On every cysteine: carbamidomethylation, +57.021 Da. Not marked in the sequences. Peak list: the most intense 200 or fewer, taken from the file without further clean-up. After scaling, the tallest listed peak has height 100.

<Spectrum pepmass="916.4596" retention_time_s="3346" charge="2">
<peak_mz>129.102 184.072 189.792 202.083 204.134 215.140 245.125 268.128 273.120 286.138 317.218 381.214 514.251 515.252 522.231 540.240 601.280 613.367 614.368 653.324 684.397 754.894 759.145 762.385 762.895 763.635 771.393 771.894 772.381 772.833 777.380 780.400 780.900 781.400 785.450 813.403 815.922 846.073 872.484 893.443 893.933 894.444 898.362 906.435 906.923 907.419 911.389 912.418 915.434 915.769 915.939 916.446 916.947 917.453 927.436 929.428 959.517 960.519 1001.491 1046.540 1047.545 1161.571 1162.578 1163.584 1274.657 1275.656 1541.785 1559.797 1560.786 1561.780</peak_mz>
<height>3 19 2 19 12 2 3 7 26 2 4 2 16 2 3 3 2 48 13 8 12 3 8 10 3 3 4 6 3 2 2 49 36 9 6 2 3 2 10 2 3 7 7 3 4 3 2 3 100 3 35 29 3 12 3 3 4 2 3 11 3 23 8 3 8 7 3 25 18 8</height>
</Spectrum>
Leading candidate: (carb)-SAAPSTLDSSSTAPAQLGK
Match probability: 0.99
Modified residues: carbamylation on the N-terminus; Molecular formula: C75H126N22O31; Calculated monoisotopic mass: 1830.8959 Da; Matched intensity: 59%; Residues the ladder does not order: S1-A2, P4-T6, P14-Q16, G18-K19
Peak annotations:
129.102  y(1)-H2O
184.072  b(2)-H2O
202.083  b(2)
204.134  y(2)
215.140  int TL
245.125  a(3)
268.128  int PST-H2O
273.120  b(3)
286.138  int PST
317.218  y(3)
514.251  int PSTLD
515.252  int PSTLD iso1
540.240  b(6)-H2O
601.280  int PSTLDS
613.367  y(6)
614.368  y(6) iso1
653.324  b(7)-H2O
684.397  y(7)
771.393  y(16)-H2O 2+
771.894  y(16)-NH3 2+
780.400  y(16) 2+
780.900  y(16) 2+ iso1
781.400  y(16) 2+ iso2
785.450  y(8)
815.922  y(17) 2+
872.484  y(9)
959.517  y(10)
960.519  y(10) iso1
1046.540  y(11)
1047.545  y(11) iso1
1161.571  y(12)
1162.578  y(12) iso1
1163.584  y(12) iso2
1274.657  y(13)
1275.656  y(13) iso1
1541.785  y(16)-H2O
1559.797  y(16)

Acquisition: The sample originates from Homo sapiens. The study identifies SUMO-2 target proteins whose SUMOylation changes under replication stress in human cells. U2OS cells expressing His10-SUMO-2 were treated with hydroxyurea for 0, 2 or 24 hours, with parental U2OS cells as purification control, in five biological replicates; a site-specific approach mapped SUMO-2 acceptor lysines. Recorded for this sample: strain: U2OS; treatment: hydroxyurea; time: 2 h; extract: His10-SUMO-2 conjugate purification (denaturing). Digestion was done with trypsin. How were the ions fragmented? By HCD.